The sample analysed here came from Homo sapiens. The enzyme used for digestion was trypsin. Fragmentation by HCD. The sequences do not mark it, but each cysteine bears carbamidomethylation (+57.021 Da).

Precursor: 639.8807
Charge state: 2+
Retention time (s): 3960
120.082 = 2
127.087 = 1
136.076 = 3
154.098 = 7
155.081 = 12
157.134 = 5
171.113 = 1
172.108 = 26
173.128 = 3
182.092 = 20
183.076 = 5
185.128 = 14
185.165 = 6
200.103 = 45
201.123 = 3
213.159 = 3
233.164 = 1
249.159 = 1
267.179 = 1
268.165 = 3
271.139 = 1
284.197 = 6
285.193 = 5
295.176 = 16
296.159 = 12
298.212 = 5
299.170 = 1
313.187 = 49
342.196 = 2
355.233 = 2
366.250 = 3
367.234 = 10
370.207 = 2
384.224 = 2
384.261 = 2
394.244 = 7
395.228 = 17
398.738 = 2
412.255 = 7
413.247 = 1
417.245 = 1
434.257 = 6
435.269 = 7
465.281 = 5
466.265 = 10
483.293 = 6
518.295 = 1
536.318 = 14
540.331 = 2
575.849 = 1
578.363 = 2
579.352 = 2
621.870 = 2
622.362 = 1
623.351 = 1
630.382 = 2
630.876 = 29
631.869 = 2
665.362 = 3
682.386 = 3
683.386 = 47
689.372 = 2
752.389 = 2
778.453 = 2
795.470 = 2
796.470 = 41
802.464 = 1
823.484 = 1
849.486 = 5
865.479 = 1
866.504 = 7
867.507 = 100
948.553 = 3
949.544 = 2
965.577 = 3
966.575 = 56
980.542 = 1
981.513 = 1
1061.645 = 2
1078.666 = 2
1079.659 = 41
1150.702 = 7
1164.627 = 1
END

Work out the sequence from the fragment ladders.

The neutral mass is 1277.747 Da for the 2+ precursor at m/z 639.8807.

Series: y; read from: C-terminus; start: water plus a proton (19.018):
y1 185.128: +166.110 = R(+10.01)
y2 298.212: +113.084 = L/I
y3 435.269: +137.057 = H
y4 536.318: +101.049 = T
y5 683.386: +147.068 = F
y6 796.470: +113.084 = L/I
y7 867.507: +71.037 = A
y8 966.575: +99.068 = V
y9 1079.659: +113.084 = L/I
y10 1150.702: +71.043 = A
From the final y ion to the full peptide (MH+): 128.05 = Q

Start at 1.007 (a proton) and follow the b series from the N-terminus:
b2 200.103: +199.096 = a mass that would fit A + Q
b3 313.187: +113.084 = L/I
b4 412.255: +99.068 = V
b5 483.293: +71.038 = A

The peptide comes out as QALVAIFTHLR[Label:13C(6)15N(4)], calculated mass 1277.748 Da. The ladders do not distinguish L from I.

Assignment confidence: almost certain, 99%
Ions assigned: 120.082 [F immonium], 171.113 [VA internal], 172.108 [a2], 182.092 [b2-18], 183.076 [b2-17], 185.128 [y1], 185.165 [LV-28 internal], 200.103 [b2], 213.159 [LV internal], 284.197 [ALV internal], 285.193 [a3], 295.176 [b3-18], 296.159 [b3-17], 298.212 [y2], 313.187 [b3], 342.196 [y5^2], 355.233 [ALVA internal], 384.261 [a4], 394.244 [b4-18], 395.228 [b4-17], 398.738 [y6^2], 412.255 [b4], 434.257 [y7^2], 435.269 [y3], 465.281 [b5-18], 466.265 [b5-17], 483.293 [b5], 536.318 [y4], 540.331 [y9^2], 575.849 [y10^2], 578.363 [b6-18], 579.352 [b6-17], 630.876 [precursor-18^2], 683.386 [y5], 778.453 [y6-18], 796.470 [y6], 867.507 [y7], 949.544 [y8-17], 966.575 [y8], 1061.645 [y9-18], 1079.659 [y9], 1150.702 [y10]